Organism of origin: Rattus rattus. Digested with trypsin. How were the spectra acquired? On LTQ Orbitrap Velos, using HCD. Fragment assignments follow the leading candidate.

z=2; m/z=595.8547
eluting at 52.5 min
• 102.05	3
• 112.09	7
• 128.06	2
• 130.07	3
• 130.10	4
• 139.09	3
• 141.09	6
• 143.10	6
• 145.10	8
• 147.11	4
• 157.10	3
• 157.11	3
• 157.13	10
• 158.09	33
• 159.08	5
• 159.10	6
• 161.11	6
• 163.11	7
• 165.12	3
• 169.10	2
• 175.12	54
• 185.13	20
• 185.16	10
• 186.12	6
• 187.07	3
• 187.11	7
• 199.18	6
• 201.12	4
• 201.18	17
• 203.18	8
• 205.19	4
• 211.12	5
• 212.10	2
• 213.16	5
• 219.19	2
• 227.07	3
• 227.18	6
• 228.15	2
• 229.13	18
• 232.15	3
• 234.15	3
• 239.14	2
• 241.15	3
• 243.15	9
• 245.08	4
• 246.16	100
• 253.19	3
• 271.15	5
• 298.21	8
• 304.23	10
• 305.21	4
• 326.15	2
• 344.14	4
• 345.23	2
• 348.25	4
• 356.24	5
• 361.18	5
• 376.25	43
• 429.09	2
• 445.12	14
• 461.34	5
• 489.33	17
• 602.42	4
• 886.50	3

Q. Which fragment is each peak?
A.
immonium E: 102.05
immonium R-NH3: 112.09
y(1)-H2O: 157.11
y(1)-NH3: 158.09
int. DA-CO: 159.08
y(1): 175.12
int. LV-CO: 185.16
int. DA: 187.07
int. LL-CO: 199.18
int. LV: 213.16
int. ED-H2O: 227.07
int. LL: 227.18
y(2)-H2O: 228.15
y(2)-NH3: 229.13
int. ED: 245.08
y(2): 246.16
whole tag: 305.21
int. VED: 344.14
a(1): 348.25
y(3): 361.18
b(1): 376.25
a(2): 461.34
b(2): 489.33
b(3): 602.42

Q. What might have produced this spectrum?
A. (+304.21)-ALLVEDAR, 99%

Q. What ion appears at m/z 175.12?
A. The peak at m/z 175.12 belongs to y(1), i.e. the last residue (R), charge 1+.

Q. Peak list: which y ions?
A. y1, y2 and y3.